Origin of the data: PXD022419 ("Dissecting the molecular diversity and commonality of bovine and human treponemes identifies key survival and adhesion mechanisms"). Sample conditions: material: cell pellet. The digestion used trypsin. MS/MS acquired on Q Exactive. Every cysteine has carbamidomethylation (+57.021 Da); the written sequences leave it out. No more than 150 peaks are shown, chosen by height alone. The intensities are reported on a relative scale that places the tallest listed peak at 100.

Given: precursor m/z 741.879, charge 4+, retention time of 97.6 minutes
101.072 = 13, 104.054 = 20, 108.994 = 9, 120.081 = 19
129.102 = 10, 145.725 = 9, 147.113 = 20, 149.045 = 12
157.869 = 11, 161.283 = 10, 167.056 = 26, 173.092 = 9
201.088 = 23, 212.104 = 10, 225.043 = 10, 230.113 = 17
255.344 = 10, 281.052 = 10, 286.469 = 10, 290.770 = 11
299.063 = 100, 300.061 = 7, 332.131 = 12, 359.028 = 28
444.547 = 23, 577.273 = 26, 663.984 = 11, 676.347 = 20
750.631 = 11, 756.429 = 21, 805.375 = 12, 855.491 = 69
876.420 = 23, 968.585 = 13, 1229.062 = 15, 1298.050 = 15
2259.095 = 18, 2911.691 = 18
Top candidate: KLANLSEVITQSMAEMATGIAEVNNAMK
Confidence in the match: high
Elemental formula: C124H214N34O43S3
Theoretical neutral mass: 2963.4766 Da
Intensity explained: 39%
Bonds covered: 8 of 27
Neutral mass: 2963.487 Da
Stretches of unproven order: K1-E7, T10-I20, N24-M27
Annotated peaks: b8 at 855.491, y5 at 577.273, y8 at 876.420, b7 at 756.429, y1 at 147.113, imm M at 104.054, y6 at 676.347, internal-ATG at 230.113, b9 at 968.585, imm Q at 101.072, y7 at 805.375, y1-H2O at 129.102, internal-ATG-H2O at 212.104